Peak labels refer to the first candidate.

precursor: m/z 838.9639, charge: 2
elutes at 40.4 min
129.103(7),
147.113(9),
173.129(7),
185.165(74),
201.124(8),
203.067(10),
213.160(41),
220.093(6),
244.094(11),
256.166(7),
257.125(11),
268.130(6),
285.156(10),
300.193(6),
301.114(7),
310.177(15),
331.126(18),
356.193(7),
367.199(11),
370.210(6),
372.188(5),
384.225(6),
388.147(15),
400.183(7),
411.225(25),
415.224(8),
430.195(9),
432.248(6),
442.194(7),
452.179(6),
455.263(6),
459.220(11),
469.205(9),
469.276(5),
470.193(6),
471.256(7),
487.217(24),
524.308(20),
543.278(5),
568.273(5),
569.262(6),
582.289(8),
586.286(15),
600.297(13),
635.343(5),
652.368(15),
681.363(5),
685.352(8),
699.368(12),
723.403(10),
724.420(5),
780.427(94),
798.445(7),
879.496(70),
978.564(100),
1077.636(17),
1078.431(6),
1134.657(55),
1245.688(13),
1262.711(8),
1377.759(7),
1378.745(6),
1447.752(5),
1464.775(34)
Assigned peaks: [(129.103, "y1-H2O"), (147.113, "y1"), (173.129, "IS-CO internal"), (185.165, "a2"), (201.124, "IS internal"), (203.067, "SD internal"), (213.160, "b2"), (244.094, "DQ internal"), (256.166, "GVV internal"), (257.125, "GAQ internal"), (285.156, "QGV internal"), (300.193, "b3"), (301.114, "DQG internal"), (310.177, "y2"), (331.126, "SDQ internal"), (356.193, "VGAQ internal"), (370.210, "GAQI internal"), (384.225, "QGVV internal"), (388.147, "SDQG internal"), (400.183, "DQGV internal"), (411.225, "y3"), (415.224, "b4"), (524.308, "y4"), (543.278, "b5"), (582.289, "b6-H2O"), (600.297, "b6"), (635.343, "y5-NH3"), (652.368, "y5"), (681.363, "b7-H2O"), (699.368, "b7"), (723.403, "y6"), (780.427, "y7"), (798.445, "b8"), (879.496, "y8"), (978.564, "y9"), (1077.636, "y10"), (1134.657, "y11"), (1245.688, "y12-NH3"), (1262.711, "y12"), (1447.752, "y14-NH3"), (1464.775, "y14")]
Possible peptides:
1) VISDQGVVVGAQITYK (confidence 99%)
Mods: none
Molecular formula: C75H125N19O24
Calculated mass: 1675.9145 Da
Error: -0.7 ppm
From protein: DJ-1/PfpI domain-containing protein (FUG_LOCUS187936, A0A2H3FCQ4)
Protein positions: 64-79
Observed mass: 1675.913 Da
Order not shown by the fragments: V1-I2

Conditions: The sample was prepared from Fusarium graminearum. Recorded for this sample: extract: stress granule-enriched fraction. The digesting enzyme was trypsin. The instrument used was Q Exactive.